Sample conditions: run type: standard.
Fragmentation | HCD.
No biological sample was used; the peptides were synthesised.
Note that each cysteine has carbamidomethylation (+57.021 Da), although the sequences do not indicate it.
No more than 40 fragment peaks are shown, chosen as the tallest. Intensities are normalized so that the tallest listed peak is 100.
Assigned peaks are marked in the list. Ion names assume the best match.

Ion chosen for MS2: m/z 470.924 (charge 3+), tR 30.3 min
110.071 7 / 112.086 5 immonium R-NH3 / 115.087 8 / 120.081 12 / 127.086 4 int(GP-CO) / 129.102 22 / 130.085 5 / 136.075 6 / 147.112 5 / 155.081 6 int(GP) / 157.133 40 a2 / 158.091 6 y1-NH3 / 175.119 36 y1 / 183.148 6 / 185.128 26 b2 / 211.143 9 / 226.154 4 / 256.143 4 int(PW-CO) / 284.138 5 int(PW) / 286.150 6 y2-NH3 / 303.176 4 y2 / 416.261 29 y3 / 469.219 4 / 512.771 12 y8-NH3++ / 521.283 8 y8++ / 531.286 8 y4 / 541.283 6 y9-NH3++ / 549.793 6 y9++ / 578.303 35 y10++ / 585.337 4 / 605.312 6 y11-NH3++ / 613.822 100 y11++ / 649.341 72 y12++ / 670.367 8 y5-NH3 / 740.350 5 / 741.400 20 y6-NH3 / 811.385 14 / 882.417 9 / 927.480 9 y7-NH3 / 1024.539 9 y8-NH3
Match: LAAGGPWARDIQR
Certainty: 0.99
Molecular formula: C62H99N21O17
Theoretical neutral mass: 1409.7528 Da
Matched intensity: 79%
Bonds covered: 9 of 12
Residues the ladder does not order: P6-R9